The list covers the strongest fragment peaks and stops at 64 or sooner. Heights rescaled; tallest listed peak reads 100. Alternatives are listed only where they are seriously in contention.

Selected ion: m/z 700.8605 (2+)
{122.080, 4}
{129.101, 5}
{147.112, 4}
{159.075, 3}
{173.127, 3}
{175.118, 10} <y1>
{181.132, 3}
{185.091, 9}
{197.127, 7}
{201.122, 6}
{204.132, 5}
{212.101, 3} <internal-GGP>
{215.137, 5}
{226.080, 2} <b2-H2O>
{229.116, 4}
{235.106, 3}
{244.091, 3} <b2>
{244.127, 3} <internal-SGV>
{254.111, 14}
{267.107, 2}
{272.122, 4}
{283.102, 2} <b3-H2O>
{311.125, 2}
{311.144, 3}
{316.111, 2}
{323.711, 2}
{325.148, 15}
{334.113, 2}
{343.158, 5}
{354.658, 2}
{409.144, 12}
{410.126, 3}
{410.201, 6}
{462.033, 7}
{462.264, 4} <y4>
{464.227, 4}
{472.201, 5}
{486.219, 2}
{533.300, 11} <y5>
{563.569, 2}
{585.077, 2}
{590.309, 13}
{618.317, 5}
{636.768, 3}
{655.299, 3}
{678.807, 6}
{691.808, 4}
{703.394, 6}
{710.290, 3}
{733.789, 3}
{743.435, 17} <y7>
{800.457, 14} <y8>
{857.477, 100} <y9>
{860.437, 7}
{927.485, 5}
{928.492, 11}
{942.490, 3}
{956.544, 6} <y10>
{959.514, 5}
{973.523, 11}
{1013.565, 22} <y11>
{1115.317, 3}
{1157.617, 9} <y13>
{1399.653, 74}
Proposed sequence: ENGSGVGGPLASSLR (99%)
Chemical formula: C57H97N19O22
Observed mass: 1399.706 Da
Order taken from the database: E1-N2, G3-S4, P9-L10, S12-L14

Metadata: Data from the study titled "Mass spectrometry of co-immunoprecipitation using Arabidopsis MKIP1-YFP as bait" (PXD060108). Sample species: Arabidopsis thaliana. The sample: strain: Col-0; extract: anti-YFP co-immunoprecipitate. The proteins underwent trypsin digestion. Instrument of acquisition: Q Exactive. Multiply charged fragments may be listed at their singly charged m/z, since the data were charge-deconvoluted.